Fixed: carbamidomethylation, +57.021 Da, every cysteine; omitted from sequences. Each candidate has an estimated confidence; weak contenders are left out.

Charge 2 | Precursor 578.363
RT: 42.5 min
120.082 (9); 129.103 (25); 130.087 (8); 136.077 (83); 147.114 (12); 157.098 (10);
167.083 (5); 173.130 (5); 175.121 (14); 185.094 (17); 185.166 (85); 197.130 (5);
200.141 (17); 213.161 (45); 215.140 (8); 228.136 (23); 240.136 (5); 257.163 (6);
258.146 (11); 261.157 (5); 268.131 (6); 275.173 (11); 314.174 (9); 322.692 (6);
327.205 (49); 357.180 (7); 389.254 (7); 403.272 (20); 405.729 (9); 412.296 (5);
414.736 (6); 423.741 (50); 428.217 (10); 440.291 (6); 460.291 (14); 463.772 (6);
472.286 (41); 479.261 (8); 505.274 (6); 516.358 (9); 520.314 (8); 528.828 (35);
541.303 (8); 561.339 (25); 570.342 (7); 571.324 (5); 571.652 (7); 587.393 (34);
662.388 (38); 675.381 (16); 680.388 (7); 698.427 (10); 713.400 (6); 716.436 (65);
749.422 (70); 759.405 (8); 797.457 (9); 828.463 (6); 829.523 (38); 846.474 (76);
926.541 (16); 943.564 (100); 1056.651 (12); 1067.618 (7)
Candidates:
#1 VLNLEALKQK, 0.99
Monoisotopic mass: 1154.7023 Da
Matched intensity: 56%
Bonds covered: 9 of 9
Precursor neutral mass: 1154.711 Da
Peaks accounted for: y1 (147.11); y2 (275.17); y3 (403.27); y4 (516.36); y5 (587.39); y6 (716.44); y7 (829.52); y8 (943.56); y8^2 (472.29); y9 (1056.65); y9^2 (528.83); b2 (213.16); b3 (327.21); b4 (440.29); y1-H2O (129.10); y1-NH3 (130.09); y2-H2O (257.16); y2-NH3 (258.15); y6-H2O (698.43); y8-NH3 (926.54); y8-NH3^2 (463.77); y9-NH3^2 (520.31); a2 (185.17); a4 (412.30); int. LN-CO (200.14); int. LN (228.14); int. LEA (314.17); int. NLE (357.18); int. NLEA (428.22)

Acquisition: The analysed material came from Homo sapiens. The protein sample was treated with trypsin for digestion. Fragmentation: HCD.